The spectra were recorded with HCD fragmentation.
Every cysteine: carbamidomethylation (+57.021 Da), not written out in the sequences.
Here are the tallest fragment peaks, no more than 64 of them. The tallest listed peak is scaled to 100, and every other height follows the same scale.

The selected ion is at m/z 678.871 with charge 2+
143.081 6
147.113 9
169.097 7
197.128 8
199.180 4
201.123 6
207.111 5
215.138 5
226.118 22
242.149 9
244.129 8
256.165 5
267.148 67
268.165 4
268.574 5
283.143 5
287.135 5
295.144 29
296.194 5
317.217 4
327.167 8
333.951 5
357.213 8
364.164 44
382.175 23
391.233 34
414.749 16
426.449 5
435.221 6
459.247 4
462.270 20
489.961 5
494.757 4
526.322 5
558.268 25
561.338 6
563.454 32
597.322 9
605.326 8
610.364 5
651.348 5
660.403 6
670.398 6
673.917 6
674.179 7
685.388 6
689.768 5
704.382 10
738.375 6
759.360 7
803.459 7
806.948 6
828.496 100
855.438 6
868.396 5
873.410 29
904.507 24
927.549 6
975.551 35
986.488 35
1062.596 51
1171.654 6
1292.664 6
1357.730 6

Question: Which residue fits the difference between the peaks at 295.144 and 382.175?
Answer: A gap of 87.031 fits serine (S), residue mass 87.032.

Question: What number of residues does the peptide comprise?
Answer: 12 amino acid residues.

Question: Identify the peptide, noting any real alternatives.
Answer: FFSFPAVVAPFK - 99%

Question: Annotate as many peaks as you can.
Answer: y1 (147.113), int(PA) (169.097), a2 (267.148), int(PAV) (268.165), b2 (295.144), b3-H2O (364.164), b3 (382.175), y3 (391.233), y8++ (414.749), y4 (462.270), y5 (561.338), y6 (660.403), y8 (828.496), y10 (1062.596)